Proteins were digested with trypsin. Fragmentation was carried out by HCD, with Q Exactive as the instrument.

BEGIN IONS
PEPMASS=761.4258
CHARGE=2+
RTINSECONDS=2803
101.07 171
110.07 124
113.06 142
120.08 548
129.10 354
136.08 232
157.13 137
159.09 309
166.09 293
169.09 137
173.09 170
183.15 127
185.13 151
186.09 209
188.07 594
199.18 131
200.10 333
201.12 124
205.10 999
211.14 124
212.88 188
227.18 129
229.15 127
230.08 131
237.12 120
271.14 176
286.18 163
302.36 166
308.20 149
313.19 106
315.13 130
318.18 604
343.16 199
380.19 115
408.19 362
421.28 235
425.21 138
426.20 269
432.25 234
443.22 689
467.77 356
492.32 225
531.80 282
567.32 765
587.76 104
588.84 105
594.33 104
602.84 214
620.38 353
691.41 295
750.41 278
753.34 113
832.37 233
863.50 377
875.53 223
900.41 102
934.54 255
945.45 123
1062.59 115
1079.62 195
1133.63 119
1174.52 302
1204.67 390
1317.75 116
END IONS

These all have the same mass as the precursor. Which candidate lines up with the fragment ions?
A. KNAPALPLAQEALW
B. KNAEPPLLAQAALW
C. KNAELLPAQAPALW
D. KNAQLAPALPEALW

Best fit: B

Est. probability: 99%
Fragment matches: imm Q 101.07, LA-CO internal 157.13, imm W 159.09, PL-CO internal 183.15, LA internal 185.13, NA internal 186.09, LL-CO internal 199.18, AQ internal 200.10, y1 205.10, PL internal 211.14, LL internal 227.18, AQA internal 271.14, PPL internal 308.20, LAQ internal 313.19, NAE internal 315.13, y2 318.18, PPLL internal 421.28, b4-H2O 425.21, b4-NH3 426.20, b8++ 432.25, b4 443.22, b9++ 467.77, PPLLA internal 492.32, b10++ 531.80, b11++ 567.32, b12-NH3++ 594.33, b12++ 602.84, PPLLAQ internal 620.38, b7 750.41, b8 863.50, b9 934.54, b10 1062.59, y10 1079.62, b11 1133.63, b12 1204.67, b13 1317.75